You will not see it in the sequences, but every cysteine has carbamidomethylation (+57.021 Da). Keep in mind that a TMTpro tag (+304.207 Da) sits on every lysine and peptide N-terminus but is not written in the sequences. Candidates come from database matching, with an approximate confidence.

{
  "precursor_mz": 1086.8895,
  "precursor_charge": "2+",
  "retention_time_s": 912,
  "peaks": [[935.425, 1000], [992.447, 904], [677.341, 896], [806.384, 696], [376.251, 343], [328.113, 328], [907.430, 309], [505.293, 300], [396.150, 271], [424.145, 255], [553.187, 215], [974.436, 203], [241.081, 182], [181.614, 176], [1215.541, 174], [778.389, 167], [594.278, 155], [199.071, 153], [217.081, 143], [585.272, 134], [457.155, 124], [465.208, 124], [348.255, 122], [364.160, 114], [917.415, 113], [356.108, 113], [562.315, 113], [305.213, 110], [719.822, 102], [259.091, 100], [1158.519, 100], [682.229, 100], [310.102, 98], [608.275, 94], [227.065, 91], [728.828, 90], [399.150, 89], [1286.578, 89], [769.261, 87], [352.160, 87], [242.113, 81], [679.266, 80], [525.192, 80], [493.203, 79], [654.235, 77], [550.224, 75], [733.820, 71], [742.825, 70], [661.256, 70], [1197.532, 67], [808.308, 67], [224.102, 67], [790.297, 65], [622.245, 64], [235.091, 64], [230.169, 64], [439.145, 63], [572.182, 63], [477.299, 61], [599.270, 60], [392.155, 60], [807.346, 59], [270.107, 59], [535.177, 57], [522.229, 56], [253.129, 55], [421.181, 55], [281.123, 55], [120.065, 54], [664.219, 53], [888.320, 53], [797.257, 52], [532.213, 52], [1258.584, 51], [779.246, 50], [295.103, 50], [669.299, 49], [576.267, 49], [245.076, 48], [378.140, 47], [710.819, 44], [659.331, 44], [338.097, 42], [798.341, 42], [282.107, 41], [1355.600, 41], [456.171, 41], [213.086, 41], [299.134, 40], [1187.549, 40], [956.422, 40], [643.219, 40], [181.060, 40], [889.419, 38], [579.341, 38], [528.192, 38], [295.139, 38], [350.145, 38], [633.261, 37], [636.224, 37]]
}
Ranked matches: {"AEGDEEGPS(ph)GAS(ph)EEEDT": "99%"}
Chemical formula: C73[13C]7H124N18[15N]2O46P2
Intensity explained: 52%
From protein: Tripartite motif-containing protein 44 (TRIM44, Q96DX7)
Organism: Homo sapiens
Observed mass: 2171.764 Da
Fragment matches: 120.065 (y1), 235.091 (y2), 376.251 (b1), 505.293 (b2), 562.315 (b3), 677.341 (b4), 806.384 (b5), 935.425 (b6), 992.447 (b7), 217.081 (y2-18), 659.331 (b4-18), 917.415 (b6-18), 974.436 (b7-18), 1158.519 (b9-98), 1215.541 (b10-98), 1286.578 (b11-98), 348.255 (a1), 477.299 (a2), 778.389 (a5), 907.430 (a6), 227.065 (int. DE-18), 241.081 (int. EE-18), 245.076 (int. DE), 259.091 (int. EE), 305.213 (cleaved tag)

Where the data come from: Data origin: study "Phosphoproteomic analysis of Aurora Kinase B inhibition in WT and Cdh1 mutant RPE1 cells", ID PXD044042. Material from Homo sapiens was analysed. The sample: strain: RPE1; material: cells; tmt mix: wild type and Cdh1 mutant, barasertib and untreated. Proteins were digested with trypsin. Note that the data were acquired on Orbitrap Eclipse with HCD fragmentation.